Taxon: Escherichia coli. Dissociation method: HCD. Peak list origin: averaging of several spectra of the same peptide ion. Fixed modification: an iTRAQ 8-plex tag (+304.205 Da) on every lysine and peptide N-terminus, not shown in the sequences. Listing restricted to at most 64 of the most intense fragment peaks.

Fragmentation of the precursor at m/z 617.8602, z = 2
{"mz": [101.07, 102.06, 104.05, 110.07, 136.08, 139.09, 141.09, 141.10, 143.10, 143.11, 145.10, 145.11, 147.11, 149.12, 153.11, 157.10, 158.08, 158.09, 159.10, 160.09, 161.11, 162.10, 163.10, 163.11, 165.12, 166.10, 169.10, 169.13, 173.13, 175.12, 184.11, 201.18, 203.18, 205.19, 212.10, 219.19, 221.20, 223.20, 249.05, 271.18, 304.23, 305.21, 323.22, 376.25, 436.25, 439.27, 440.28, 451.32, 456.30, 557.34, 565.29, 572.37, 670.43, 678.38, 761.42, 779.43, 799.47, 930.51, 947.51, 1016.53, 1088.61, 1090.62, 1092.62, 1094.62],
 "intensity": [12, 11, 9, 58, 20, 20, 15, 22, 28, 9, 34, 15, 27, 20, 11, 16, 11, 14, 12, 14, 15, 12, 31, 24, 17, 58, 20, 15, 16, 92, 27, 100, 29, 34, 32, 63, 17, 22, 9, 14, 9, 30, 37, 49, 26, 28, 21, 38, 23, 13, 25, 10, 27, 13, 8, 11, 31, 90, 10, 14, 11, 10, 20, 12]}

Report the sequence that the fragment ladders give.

At charge 2+, a precursor m/z of 617.8602 gives a neutral mass of 1233.706 Da.

Take water plus a proton (19.018) as the start and read the y series from the C-terminus:
y1 175.12: +156.10 = R
y ion 456.30: +281.18 = an unresolved gap
y ion 557.34: +101.04 = T
y ion 670.43: +113.09 = L/I
y ion 799.47: +129.04 = E
From the final y ion to the whole peptide (MH+): 435.24 = M with the terminal +304.21

b series, reading in from the N-terminus, initial value a proton (1.007):
b1 436.25: +435.24 = M with the terminal +304.21
b2 565.29: +129.04 = E
b3 678.38: +113.09 = L/I
b4 779.43: +101.05 = T
b6 947.51: +168.08 = a mass that would fit A + P
Beyond the last b ion, up to the whole peptide (MH+, less water): 269.19 = a mass that would fit L/I + R

Joining the ladders at b 947.51 and y 175.12: 113.09 = L/I

So far the sequence reads MELT[168.08 Da]LR, with masses in place of the unread parts. I and L are not distinguished.

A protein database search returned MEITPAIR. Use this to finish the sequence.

168.08: PA, 168.090 by calculation
Total: 1233.706 Da calculated, 1233.706 Da from the precursor.

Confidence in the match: 0.99
Fragment assignments: y1 = 175.12, y4 = 456.30, y5 = 557.34, y6 = 670.43, y7 = 799.47, b1 = 436.25, b2 = 565.29, b3 = 678.38, b4 = 779.43, b6 = 947.51, y1-NH3 = 158.09, y2-NH3 = 271.18, y4-NH3 = 439.27, b4-H2O = 761.42, imm E = 102.06, imm M = 104.05, tag ion = 305.21